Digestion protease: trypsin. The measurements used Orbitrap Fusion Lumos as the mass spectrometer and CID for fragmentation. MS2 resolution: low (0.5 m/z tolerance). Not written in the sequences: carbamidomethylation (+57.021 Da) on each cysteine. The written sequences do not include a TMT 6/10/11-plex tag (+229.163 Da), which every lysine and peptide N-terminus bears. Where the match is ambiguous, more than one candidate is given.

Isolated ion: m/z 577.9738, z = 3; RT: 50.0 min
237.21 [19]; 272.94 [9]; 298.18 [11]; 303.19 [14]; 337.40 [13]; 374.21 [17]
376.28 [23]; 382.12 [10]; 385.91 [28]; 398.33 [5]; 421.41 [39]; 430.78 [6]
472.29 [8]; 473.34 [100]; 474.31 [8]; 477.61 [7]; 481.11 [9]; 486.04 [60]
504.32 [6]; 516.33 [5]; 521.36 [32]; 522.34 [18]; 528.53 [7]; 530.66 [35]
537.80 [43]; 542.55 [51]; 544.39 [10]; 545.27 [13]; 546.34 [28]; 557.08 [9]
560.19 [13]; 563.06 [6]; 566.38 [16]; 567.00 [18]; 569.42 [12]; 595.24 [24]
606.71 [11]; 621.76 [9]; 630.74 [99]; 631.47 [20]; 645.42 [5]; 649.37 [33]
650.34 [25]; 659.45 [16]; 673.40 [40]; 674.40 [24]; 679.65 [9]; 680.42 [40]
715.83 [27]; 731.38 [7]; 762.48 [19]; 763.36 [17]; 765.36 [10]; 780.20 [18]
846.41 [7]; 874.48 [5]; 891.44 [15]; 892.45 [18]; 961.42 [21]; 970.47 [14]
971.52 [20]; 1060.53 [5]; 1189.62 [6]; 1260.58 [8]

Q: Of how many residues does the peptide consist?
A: 13 residues in total.

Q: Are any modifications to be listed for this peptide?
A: Yes - oxidation on M3.

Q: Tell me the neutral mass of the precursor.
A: From (m/z − 1.00728) × 3 we get 1730.900 Da.

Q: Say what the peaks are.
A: 303.19 = y2+ | 374.21 = y3+ | 521.36 = y4+ | 649.37 = y5+ | 762.48 = y6+ | 382.12 = y6++ | 891.44 = y7+ | 530.66 = y9++ | 398.33 = b2+ | 545.27 = b3+ | 673.40 = b4+ | 337.40 = b4++ | 385.91 = b5++ | 421.41 = b6++ | 970.47 = b7+ | 486.04 = b7++ | 542.55 = b8++ | 606.71 = b9++ | 715.83 = b11++ | 504.32 = y4-NH3+ | 631.47 = y5-H2O+ | 874.48 = y7-NH3+ | 645.42 = a4+

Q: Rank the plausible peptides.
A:
1) PAM(+15.99)QPAEIQFAQR (prob. 0.99)

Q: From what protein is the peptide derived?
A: Ribosomal RNA processing protein 1 homolog B (RRP1B, Q14684), residues 3 to 15.

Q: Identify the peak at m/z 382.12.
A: The peak at m/z 382.12 belongs to y6++, i.e. the last 6 residues (IQFAQR), charge 2+.